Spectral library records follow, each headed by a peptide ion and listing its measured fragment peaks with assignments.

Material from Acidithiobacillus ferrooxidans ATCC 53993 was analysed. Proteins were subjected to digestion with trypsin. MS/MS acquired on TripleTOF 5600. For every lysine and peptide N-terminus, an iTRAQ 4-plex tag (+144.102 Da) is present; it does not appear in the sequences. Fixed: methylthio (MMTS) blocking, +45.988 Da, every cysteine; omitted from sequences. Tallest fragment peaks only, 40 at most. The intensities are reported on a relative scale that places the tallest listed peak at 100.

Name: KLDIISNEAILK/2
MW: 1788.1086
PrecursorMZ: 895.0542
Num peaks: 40
228.1752 9
291.2157 53 y(1)
389.3018 10
404.2987 48 y(2)
417.3096 23 b(1)
517.3830 13 y(3)
530.3887 8 b(2)
531.3360 11
542.2439 7
588.4206 14 y(4)
628.2967 8
644.4043 8
645.4165 100 b(3)
730.5111 11
743.3549 7
758.4966 46 b(4)
831.4939 13 y(6)
871.5626 38
886.0622 8 precursor-H2O 2+
886.5325 7 precursor-NH3 2+
918.5315 35 y(7)
958.6209 12 b(6)
1031.6514 8
1072.6646 16 b(7)
1144.6982 28 y(9)
1201.6938 41 b(8)
1242.7076 7 y(10)-NH3
1255.6860 10
1259.7280 19 y(10)
1272.7340 59 b(9)
1372.8123 35 y(11)
1385.7960 24
1427.7767 7
1498.8643 17
1515.8871 16
1516.9465 9
1626.9452 11
1644.9587 8
1644.9705 55
2220.2251 11
Assignment confidence: very strong

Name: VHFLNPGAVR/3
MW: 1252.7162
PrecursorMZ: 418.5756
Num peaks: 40
110.0759 29
120.0840 77
145.1102 19 tag ion
155.0836 13
175.1214 28 y(1)
177.1266 10
212.1149 9
216.1689 11
226.1229 26
235.0903 9
244.1792 17 b(1)
246.1636 12
257.1567 32 y(2)-NH3
274.1651 23
280.0965 8
285.1389 8
291.2113 8
297.1962 14
325.1881 12 int LNP
328.1944 9 y(3)-NH3
345.2237 10 y(3)
353.2460 17 a(2)
359.2316 9
380.2184 9
381.2352 57 b(2)
385.2144 11 y(4)-NH3
387.2265 13
388.2618 13
402.2465 46 y(4)
439.2611 9
455.3013 12
456.2888 11
482.2645 16 y(5)-NH3
486.3022 10
499.2995 100 y(5)
505.2383 7
528.2976 19 b(3)
579.2897 8
613.3365 17 y(6)
624.3119 15
Assignment confidence: very strong

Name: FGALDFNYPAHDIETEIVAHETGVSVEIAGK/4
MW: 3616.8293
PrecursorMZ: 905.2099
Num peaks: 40
110.0725 22 imm H
136.0775 11 imm Y
253.0932 11 int HD
291.2149 22 y(1)
348.2357 33 y(2)
388.2625 100
392.2405 12 a(3)
419.2696 28 y(3)
420.2380 28 b(3)
421.1828 17
532.3542 15 y(4)
533.3212 32 b(4)
584.3813 12
630.3290 31 b(5)-H2O
648.3429 64 b(5)
661.3998 20 y(5)
671.3981 15
729.3996 32
760.4538 13 y(6)
795.4061 28 b(6)
812.4371 16
847.4948 30 y(7)
876.4243 45
893.4044 17
909.4474 65 b(7)
1003.5673 18 y(9)
1033.5731 12
1044.5239 15 a(8)
1072.5194 46 b(8)
1104.6176 36 y(10)
1175.5870 15
1185.6473 11
1233.6685 18 y(11)
1240.5963 15 b(10)
1300.6510 20
1370.7092 13 y(12)
1492.6771 25 b(12)
1946.8634 13 b(16)-H2O
1964.8882 22 b(16)
2077.9648 12 b(17)
Assignment confidence: very strong